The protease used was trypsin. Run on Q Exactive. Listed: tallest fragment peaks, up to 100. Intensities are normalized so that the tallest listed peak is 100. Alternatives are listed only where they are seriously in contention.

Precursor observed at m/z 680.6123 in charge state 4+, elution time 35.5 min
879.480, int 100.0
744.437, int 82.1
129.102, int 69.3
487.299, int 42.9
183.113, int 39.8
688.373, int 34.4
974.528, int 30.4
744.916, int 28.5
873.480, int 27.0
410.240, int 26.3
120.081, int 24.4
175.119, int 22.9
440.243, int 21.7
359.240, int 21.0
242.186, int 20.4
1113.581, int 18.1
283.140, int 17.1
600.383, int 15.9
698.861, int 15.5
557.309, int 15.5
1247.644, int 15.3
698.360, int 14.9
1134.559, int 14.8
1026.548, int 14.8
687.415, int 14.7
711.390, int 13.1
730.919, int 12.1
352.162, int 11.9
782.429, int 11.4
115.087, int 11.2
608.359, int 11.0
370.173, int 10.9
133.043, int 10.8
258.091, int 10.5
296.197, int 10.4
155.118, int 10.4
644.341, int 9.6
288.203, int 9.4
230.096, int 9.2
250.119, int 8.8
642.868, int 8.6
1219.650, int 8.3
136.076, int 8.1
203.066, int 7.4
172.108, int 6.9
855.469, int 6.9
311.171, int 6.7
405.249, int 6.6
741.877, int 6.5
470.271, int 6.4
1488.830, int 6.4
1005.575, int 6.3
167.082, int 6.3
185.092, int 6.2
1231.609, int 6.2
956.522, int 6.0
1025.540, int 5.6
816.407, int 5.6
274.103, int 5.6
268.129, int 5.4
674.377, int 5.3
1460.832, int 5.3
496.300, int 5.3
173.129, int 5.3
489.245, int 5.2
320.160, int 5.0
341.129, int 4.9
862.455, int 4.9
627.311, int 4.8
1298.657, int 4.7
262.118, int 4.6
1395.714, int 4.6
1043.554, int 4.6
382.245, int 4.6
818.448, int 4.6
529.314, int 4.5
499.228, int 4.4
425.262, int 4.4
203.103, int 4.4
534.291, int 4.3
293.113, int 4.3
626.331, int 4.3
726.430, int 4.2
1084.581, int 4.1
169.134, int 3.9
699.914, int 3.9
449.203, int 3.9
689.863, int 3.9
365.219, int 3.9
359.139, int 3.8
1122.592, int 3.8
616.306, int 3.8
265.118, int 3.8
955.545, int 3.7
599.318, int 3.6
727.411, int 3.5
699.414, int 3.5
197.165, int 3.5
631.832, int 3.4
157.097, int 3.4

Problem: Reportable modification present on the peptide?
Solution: Yes, this peptide has carbamidomethylation on C11 and carbamidomethylation on C14.

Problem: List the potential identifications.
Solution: LKYETTIRPIC(cam)LPC(cam)TEGSIQALR
Probability correct: 99%
Runners-up: none in contention

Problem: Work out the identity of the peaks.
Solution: 133.043 C(cam) immonium, 136.076 Y immonium, 175.119 y1, 242.186 b2, 274.103 EGS internal, 288.203 y2, 341.129 PC(cam)T-H2O internal, 359.139 PC(cam)T internal, 359.240 y3, 405.249 b3, 470.271 y4-NH3, 487.299 y4, 534.291 b4, 600.383 y5, 608.359 b10^2+, 616.306 y11^2+, 687.415 y6, 688.373 b11^2+, 726.430 y7-H2O, 727.411 y7-NH3, 744.437 y7, 744.916 b12^2+, 855.469 y8-H2O, 873.480 y8, 956.522 y9-H2O, 974.528 y9, 1005.575 b8, 1134.559 y10, 1231.609 y11, 1460.832 a12, 1488.830 b12

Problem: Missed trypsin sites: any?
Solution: 1 skipped, after K2.

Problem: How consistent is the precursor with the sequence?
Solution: Error +0.1 ppm vs. calculated m/z 680.6122.

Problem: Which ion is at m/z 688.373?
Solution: m/z 688.373 is assigned as b11^2+, that is, the first 11 residues (LKYETTIRPIC), charge 2+.